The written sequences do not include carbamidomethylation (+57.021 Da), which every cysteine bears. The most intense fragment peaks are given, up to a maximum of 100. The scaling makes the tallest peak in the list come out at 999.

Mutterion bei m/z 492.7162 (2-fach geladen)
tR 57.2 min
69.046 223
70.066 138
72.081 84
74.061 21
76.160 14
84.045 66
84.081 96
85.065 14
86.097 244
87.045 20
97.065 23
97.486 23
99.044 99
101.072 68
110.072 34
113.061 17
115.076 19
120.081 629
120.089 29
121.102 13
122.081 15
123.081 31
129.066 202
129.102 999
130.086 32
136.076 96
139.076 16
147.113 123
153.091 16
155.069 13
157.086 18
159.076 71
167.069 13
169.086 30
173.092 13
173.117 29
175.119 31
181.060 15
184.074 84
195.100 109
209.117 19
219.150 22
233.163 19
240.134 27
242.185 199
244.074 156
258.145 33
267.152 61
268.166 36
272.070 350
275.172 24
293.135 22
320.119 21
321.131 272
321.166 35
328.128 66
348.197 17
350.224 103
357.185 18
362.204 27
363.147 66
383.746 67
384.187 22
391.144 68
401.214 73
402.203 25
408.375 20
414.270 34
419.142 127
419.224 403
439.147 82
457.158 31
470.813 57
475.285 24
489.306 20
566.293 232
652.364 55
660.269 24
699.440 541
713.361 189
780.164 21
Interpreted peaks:
a1+ 84.05
imm(K-NH3) 84.08
imm(Q) 101.07
imm(F) 120.08
y1-H2O+ 129.10
y1-NH3+ 130.09
y1+ 147.11
a2+ 244.07
y2-NH3+ 258.15
b2+ 272.07
y2+ 275.17
y6++ 357.19
y3+ 362.20
a3+ 391.14
y4-H2O+ 401.21
y4-NH3+ 402.20
b3+ 419.14
y4+ 419.22
y5+ 566.29
y6+ 713.36
Hits: {"[Gln->pyro-Glu]-QCFFGSQK": "secure"}
Molecular formula: C44H61N11O13S | Precursor error: +0.8 ppm | Intensity explained: 50% | Bond coverage: 6 of 7 | Taxon: Homo sapiens | Neutral mass: 983.418 Da | Order not fixed by the main ion series: Q1-C2

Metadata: The sample was prepared from Homo sapiens. The sample: strain: U2OS; extract: His10-SUMO-2 conjugate purification (denaturing). enzyme=trypsin. Peptide fragmentation: HCD.